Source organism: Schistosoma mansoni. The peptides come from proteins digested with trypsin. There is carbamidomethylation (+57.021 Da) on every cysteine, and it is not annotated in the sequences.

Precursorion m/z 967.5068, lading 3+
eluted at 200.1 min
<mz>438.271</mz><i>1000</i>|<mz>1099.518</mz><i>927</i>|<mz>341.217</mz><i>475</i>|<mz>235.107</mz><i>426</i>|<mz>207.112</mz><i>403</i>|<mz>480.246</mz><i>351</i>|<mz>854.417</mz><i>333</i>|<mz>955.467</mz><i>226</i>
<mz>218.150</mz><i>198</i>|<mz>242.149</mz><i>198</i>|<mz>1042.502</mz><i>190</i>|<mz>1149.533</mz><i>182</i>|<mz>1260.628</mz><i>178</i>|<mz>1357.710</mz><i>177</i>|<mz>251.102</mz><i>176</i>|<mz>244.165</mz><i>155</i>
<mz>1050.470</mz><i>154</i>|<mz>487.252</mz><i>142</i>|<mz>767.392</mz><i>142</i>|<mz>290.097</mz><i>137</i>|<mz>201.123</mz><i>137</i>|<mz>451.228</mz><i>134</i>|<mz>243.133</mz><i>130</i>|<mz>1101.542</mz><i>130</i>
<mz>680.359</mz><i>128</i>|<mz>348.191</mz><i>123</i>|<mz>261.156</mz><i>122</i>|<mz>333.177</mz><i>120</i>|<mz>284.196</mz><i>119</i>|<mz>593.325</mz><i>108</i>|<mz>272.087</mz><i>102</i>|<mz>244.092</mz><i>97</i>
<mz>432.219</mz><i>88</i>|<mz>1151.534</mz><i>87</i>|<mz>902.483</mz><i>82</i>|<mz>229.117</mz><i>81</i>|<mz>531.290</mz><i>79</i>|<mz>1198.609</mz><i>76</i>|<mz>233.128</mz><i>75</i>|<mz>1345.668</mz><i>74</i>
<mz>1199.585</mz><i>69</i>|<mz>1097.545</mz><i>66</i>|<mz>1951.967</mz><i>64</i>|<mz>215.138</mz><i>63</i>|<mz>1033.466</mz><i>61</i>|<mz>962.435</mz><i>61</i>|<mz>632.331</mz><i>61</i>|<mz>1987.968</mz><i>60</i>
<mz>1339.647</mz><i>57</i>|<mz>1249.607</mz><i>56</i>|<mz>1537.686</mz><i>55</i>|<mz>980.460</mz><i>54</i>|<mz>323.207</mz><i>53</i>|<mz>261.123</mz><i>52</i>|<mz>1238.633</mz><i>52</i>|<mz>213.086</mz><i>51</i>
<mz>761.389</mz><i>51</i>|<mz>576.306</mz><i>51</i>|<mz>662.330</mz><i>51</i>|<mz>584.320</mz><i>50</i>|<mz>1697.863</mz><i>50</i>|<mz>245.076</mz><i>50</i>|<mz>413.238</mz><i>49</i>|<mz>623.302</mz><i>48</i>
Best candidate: SFLQWVLDVDPDKPATWTTVYPPPK [0.90]
PTMs: none
Elemental formula: C139H202N30O38
Error: +6.5 ppm
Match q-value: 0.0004
Protein match: Rab GDP dissociation inhibitor (G4VC25)
Protein's organism: Schistosoma mansoni
Fragment ions:
<mz>438.271</mz><i>1000</i> [y_4]|<mz>1099.518</mz><i>927</i> [unknown]|<mz>341.217</mz><i>475</i> [y_3]|<mz>235.107</mz><i>426</i> [b_2]|<mz>207.112</mz><i>403</i> [a_2]|<mz>480.246</mz><i>351</i> [unknown]|<mz>854.417</mz><i>333</i> [unknown]|<mz>955.467</mz><i>226</i> [unknown]
<mz>218.150</mz><i>198</i> [unknown]|<mz>242.149</mz><i>198</i> [unknown]|<mz>1042.502</mz><i>190</i> [unknown]|<mz>1149.533</mz><i>182</i> [unknown]|<mz>1260.628</mz><i>178</i> [unknown]|<mz>1357.710</mz><i>177</i> [y_12]|<mz>251.102</mz><i>176</i> [unknown]|<mz>244.165</mz><i>155</i> [y_2]
<mz>1050.470</mz><i>154</i> [unknown]|<mz>487.252</mz><i>142</i> [unknown]|<mz>767.392</mz><i>142</i> [unknown]|<mz>290.097</mz><i>137</i> [unknown]|<mz>201.123</mz><i>137</i> [unknown]|<mz>451.228</mz><i>134</i> [unknown]|<mz>243.133</mz><i>130</i> [unknown]|<mz>1101.542</mz><i>130</i> [unknown]
<mz>680.359</mz><i>128</i> [unknown]|<mz>348.191</mz><i>123</i> [b_3]|<mz>261.156</mz><i>122</i> [unknown]|<mz>333.177</mz><i>120</i> [unknown]|<mz>284.196</mz><i>119</i> [unknown]|<mz>593.325</mz><i>108</i> [unknown]|<mz>272.087</mz><i>102</i> [unknown]|<mz>244.092</mz><i>97</i> [unknown]
<mz>432.219</mz><i>88</i> [unknown]|<mz>1151.534</mz><i>87</i> [unknown]|<mz>902.483</mz><i>82</i> [y_8]|<mz>229.117</mz><i>81</i> [unknown]|<mz>531.290</mz><i>79</i> [unknown]|<mz>1198.609</mz><i>76</i> [unknown]|<mz>233.128</mz><i>75</i> [unknown]|<mz>1345.668</mz><i>74</i> [unknown]
<mz>1199.585</mz><i>69</i> [unknown]|<mz>1097.545</mz><i>66</i> [unknown]|<mz>1951.967</mz><i>64</i> [unknown]|<mz>215.138</mz><i>63</i> [unknown]|<mz>1033.466</mz><i>61</i> [unknown]|<mz>962.435</mz><i>61</i> [unknown]|<mz>632.331</mz><i>61</i> [unknown]|<mz>1987.968</mz><i>60</i> [unknown]
<mz>1339.647</mz><i>57</i> [unknown]|<mz>1249.607</mz><i>56</i> [unknown]|<mz>1537.686</mz><i>55</i> [unknown]|<mz>980.460</mz><i>54</i> [unknown]|<mz>323.207</mz><i>53</i> [y_3-H2O]|<mz>261.123</mz><i>52</i> [unknown]|<mz>1238.633</mz><i>52</i> [unknown]|<mz>213.086</mz><i>51</i> [unknown]
<mz>761.389</mz><i>51</i> [b_6]|<mz>576.306</mz><i>51</i> [unknown]|<mz>662.330</mz><i>51</i> [b_5]|<mz>584.320</mz><i>50</i> [unknown]|<mz>1697.863</mz><i>50</i> [y_15]|<mz>245.076</mz><i>50</i> [unknown]|<mz>413.238</mz><i>49</i> [unknown]|<mz>623.302</mz><i>48</i> [unknown]